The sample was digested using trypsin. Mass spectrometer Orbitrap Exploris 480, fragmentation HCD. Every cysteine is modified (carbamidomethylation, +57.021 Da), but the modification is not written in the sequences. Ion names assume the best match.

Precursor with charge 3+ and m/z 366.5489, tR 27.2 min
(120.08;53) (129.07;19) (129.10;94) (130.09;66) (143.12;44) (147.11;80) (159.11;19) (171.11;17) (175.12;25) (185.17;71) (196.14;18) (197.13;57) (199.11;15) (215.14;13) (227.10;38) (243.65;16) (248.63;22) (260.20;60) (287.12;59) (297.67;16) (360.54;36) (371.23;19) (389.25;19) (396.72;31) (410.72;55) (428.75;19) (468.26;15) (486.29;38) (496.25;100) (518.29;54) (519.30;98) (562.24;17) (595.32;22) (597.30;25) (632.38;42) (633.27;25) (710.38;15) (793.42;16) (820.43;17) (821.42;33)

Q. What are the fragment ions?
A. 147.11 [y1 +K], 260.20 [y2 +L], 486.29 [y4 +PE], 243.65 [y4++], 371.23 [y6++ +RV], 428.75 [y7++ +D], 129.10 [y1-H2O], 130.09 [y1-NH3], 496.25 [b4-NH3], 248.63 [b4-NH3++], 595.32 [b5-NH3], 297.67 [b5-H2O++], 820.43 [b7-H2O], 821.42 [b7-NH3], 410.72 [b7-H2O++], 360.54 [p-H2O+++], 468.26 [int(DRVP)]

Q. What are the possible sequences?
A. QIDRVPELK [confident, 99%]